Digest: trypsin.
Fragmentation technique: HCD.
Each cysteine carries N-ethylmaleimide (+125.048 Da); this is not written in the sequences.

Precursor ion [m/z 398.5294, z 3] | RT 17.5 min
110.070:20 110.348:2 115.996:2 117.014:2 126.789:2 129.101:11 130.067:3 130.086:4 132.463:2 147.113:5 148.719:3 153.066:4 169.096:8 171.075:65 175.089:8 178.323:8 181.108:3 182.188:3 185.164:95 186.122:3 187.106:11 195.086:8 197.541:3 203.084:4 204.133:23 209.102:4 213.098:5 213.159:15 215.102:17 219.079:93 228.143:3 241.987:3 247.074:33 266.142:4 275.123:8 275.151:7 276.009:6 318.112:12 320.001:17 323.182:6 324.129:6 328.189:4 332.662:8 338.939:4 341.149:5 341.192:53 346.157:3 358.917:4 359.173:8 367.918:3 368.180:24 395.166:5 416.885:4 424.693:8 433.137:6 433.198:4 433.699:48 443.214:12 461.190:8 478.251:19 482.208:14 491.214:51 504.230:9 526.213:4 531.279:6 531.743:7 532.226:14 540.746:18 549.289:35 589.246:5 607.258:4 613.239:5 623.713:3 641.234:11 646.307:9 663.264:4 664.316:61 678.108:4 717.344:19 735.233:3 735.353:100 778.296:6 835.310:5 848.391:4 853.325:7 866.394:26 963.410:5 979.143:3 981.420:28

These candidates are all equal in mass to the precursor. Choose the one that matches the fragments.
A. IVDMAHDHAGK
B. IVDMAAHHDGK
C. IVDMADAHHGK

C, which is IVDMADAHHGK.

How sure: 99%
Marked peaks:
imm. H: 110.070
y1-H2O: 129.101
y1-NH3: 130.086
y1: 147.113
MA-CO internal: 175.089
AH-CO internal: 181.108
a2: 185.164
y2-H2O: 186.122
y2-NH3: 187.106
HG internal: 195.086
MA internal: 203.084
y2: 204.133
AH internal: 209.102
b2: 213.159
VD internal: 215.102
DM-CO internal: 219.079
DM internal: 247.074
HH internal: 275.123
y5++: 275.151
DMA internal: 318.112
y3-H2O: 323.182
DAH internal: 324.129
b3: 328.189
y6++: 332.662
y3: 341.192
y7-H2O++: 359.173
y7++: 368.180
ADAH internal: 395.166
y8-H2O++: 424.693
DMAD internal: 433.137
y8++: 433.699
DAHH internal: 461.190
y4: 478.251
y9-H2O++: 482.208
y9++: 491.214
y10-H2O++: 531.743
y10++: 540.746
y5: 549.289
y6-H2O: 646.307
y6: 664.316
y7-H2O: 717.344
y7: 735.353
y8-H2O: 848.391
y8: 866.394
y9-H2O: 963.410
y9: 981.420